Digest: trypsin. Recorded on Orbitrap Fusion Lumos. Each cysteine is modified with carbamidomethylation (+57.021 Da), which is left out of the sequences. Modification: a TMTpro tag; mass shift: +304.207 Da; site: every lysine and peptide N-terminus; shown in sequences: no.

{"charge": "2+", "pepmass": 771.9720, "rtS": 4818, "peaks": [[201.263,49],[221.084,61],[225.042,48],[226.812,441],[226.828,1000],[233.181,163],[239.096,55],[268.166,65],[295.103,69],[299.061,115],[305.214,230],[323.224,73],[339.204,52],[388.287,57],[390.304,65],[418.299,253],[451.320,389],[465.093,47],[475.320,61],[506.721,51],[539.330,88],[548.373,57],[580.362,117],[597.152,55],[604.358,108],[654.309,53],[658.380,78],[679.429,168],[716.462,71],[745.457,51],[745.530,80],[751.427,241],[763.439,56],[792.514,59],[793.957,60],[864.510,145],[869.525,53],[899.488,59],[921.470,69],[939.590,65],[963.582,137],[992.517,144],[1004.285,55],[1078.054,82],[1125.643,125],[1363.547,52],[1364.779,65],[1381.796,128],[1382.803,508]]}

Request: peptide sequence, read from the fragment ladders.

Converting the precursor at m/z 771.9720 (2+) to neutral mass gives 1541.929 Da.

y series from the C-terminal end, starting value H2O + H+ (19.018):
y1 451.320: +432.302 = K(+304.21)
y2 580.362: +129.042 = E
y3 679.429: +99.067 = V
y4 792.514: +113.085 = L/I
y5 939.590: +147.076 = F
y7 1125.643: +186.053 = a mass that would fit A + D, or E + G
Last y ion to whole peptide (MH+): 417.29 = L/I with the terminal +304.21

The b-ion series, read from the N-terminus, with a start of 1.007 (one proton):
b1 418.299: +417.292 = L/I with the terminal +304.21
b2 475.320: +57.021 = G
b3 604.358: +129.038 = E
b4 751.427: +147.069 = F
b5 864.510: +113.083 = L/I
b6 963.582: +99.072 = V
From the end of the b ladder to the whole peptide (MH+, less water): 561.34 = a mass that would fit E + K(+304.21)

The assignment is LGEFIVEK, and calculation gives its mass as 1541.931 Da. The ladders do not distinguish L from I.

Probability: 99%
Peak labels: 451.320 y1, 580.362 y2, 679.429 y3, 792.514 y4, 939.590 y5, 1125.643 y7, 418.299 b1, 475.320 b2, 604.358 b3, 751.427 b4, 864.510 b5, 963.582 b6, 390.304 a1, 305.214 intact tag